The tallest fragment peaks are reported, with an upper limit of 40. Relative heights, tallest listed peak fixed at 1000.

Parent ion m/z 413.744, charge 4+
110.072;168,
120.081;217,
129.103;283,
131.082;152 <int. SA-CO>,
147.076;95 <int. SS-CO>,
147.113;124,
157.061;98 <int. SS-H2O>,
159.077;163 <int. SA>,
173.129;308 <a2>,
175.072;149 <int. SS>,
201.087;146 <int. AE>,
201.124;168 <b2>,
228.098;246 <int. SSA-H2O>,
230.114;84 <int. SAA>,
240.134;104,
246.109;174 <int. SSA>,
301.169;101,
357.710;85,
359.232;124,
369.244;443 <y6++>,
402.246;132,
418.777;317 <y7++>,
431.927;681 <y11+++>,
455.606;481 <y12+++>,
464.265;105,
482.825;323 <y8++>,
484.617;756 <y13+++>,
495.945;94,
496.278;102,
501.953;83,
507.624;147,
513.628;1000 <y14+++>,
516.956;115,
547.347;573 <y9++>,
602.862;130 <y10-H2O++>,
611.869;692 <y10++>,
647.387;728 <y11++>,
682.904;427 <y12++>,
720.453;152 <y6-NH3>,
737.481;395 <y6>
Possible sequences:
* LSSAAEEKVPVIRPR - 0.99
Chemical formula: C72H126N22O22
From protein: cGMP-inhibited 3',5'-cyclic phosphodiesterase 3B (PDE3B, Q13370)
Protein positions: 278-292
Species: Homo sapiens
Precursor neutral mass: 1650.947 Da
Residues whose order the peaks leave open: P10-R15

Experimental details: Sample organism: Homo sapiens. Protein digestion was performed with trypsin. Fragmentation was done with HCD.